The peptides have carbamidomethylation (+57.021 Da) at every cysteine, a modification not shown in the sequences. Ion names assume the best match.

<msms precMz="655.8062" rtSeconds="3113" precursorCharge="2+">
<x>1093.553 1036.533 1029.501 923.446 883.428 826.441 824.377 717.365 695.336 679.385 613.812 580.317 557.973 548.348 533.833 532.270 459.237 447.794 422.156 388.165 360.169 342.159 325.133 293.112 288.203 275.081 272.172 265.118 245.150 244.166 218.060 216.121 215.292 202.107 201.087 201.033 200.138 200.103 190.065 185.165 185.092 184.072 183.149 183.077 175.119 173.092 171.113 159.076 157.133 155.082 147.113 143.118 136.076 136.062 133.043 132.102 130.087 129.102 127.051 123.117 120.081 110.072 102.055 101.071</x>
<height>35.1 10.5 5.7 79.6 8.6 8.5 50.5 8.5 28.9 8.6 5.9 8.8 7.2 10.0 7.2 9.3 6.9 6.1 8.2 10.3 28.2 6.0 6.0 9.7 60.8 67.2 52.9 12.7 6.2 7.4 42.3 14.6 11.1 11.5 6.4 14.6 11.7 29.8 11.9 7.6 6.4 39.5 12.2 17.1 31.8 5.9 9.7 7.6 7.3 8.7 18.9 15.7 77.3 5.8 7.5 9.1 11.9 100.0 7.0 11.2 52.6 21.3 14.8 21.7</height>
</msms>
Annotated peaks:
175.119 y1+
288.203 y2+
532.270 y4+
695.336 y5+
824.377 y6+
923.446 y7+
1036.533 y8+
1093.553 y9+
218.060 b2+
275.081 b3+
388.165 b4+
190.065 a2+
360.169 a4+
143.118 int GI-CO
171.113 int GI
265.118 int EY-CO
293.112 int EY
422.156 int EYE
102.055 immonium E
133.043 immonium C(cam)
136.076 immonium Y
Leading candidate: GCGIVEYEDIR
Confidence: 99%
Could also be: none
Modified residues: only the fixed ones
Theoretical neutral mass: 1309.5973 Da
Bonds covered: 8 of 10
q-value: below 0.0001
Source protein: RRM domain-containing protein (Esi_0174_0047, D8LGN3)
Organism: Ectocarpus siliculosus
Residues the ladder does not order: G1-C2, E8-D9

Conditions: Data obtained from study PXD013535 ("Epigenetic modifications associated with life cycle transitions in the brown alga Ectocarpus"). The sample is from Ectocarpus siliculosus. The sample: strain: Ec32; material: histones from isolated nuclei; extract: acid-extracted histones, SDS-PAGE gel band, protease digest. Proteins were cut into peptides with trypsin. The measurements used Q Exactive HF-X as the mass spectrometer and HCD for fragmentation.